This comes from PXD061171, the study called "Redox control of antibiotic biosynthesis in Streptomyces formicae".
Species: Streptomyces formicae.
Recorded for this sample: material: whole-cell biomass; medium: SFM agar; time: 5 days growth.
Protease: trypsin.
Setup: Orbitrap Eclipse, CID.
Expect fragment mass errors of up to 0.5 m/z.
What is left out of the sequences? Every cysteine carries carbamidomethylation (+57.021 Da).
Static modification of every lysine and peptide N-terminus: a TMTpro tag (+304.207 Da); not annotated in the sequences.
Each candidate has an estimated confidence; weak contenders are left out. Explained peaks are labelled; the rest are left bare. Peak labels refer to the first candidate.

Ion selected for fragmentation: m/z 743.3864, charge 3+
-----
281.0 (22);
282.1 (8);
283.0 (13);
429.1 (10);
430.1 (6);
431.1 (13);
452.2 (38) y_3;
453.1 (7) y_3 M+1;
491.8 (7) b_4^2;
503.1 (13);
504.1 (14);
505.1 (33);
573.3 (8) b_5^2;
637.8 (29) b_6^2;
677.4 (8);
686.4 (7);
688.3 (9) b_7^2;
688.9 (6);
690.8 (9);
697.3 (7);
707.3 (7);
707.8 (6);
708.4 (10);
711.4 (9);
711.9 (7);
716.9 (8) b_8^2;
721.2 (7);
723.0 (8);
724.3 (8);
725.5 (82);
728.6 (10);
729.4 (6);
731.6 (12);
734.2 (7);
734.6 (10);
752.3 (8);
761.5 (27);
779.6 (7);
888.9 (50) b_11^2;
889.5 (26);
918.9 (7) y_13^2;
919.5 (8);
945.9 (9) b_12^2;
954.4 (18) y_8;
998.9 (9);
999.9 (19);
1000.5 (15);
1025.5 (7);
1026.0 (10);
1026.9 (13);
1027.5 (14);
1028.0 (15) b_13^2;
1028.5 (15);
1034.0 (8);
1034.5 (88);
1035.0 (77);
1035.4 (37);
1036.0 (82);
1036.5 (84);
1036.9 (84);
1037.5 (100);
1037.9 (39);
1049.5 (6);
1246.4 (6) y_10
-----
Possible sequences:
1) SGTKYETGTQDNYR (0.90)
Molecular formula: C83[13C]14H152N22[15N]4O33; Calculated monoisotopic mass: 2227.1366 Da; Matched intensity: 16%; Protein match: Putative secreted protein (KY5_2989, A0A291Q938); Position in protein: 222-235